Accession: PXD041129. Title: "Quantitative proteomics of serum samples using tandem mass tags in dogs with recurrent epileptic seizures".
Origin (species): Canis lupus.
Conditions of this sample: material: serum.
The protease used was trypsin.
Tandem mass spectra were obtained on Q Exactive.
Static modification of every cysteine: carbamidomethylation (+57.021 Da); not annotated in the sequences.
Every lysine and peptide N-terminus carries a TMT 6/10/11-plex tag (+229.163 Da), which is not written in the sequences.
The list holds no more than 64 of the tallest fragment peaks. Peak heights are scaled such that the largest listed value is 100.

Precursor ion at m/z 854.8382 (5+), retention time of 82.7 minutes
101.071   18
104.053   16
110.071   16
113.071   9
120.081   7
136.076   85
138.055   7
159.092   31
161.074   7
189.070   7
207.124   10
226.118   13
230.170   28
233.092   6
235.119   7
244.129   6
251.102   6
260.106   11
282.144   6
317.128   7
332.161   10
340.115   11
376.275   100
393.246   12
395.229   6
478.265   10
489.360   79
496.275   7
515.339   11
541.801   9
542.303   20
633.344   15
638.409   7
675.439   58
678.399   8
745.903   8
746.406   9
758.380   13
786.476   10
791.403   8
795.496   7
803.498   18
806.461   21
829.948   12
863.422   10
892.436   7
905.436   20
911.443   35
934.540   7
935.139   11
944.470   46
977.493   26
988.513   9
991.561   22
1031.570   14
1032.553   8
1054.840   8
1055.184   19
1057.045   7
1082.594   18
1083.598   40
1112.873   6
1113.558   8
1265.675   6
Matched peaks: 101.071: immonium Q, 104.053: immonium M, 110.071: immonium H, 136.076: immonium Y, 159.092: immonium W, 161.074: internal GM-CO, 189.070: internal GM, 207.124: internal PH-CO, 226.118: internal QP, 230.170: cleaved tag, 233.092: internal YS-H2O, 235.119: internal PH, 244.129: internal SGV, 251.102: internal YS, 260.106: internal CV, 317.128: internal GMQ, 332.161: internal APY, 376.275: y1, 489.360: y2, 496.275: y6²⁺, 515.339: b3, 633.344: b9²⁺, 675.439: y3, 678.399: b4, 745.903: b11²⁺, 746.406: b11²⁺ M+1, 758.380: b18³⁺, 786.476: y4-NH3, 791.403: b19³⁺, 803.498: y4, 806.461: b5, 829.948: b13²⁺, 863.422: b21³⁺, 892.436: b22³⁺, 911.443: b23³⁺, 934.540: y5, 944.470: b24³⁺, 977.493: b25³⁺, 988.513: b16²⁺, 991.561: y6, 1031.570: b7, 1057.045: b17²⁺, 1112.873: b29³⁺, 1265.675: b9
Peptide: TAIYQPQPHPQPAPYGHCVTDSGVVYSVGMQWLK
Certainty: 0.99
PTMs: only the fixed ones; Molecular formula: C189[13C]8H295N47[15N]2O53S2; Calculated monoisotopic mass: 4269.1545 Da; Error: +0.0 ppm; Explained intensity: 78%; Bonds covered: 22 of 33; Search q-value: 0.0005; Observed mass: 4269.155 Da; Residues the ladder does not order: T1-I3, P6-Q7, P8-H9, P10-Q11, P12-A13, P14-G16, T20-D21, Y26-V28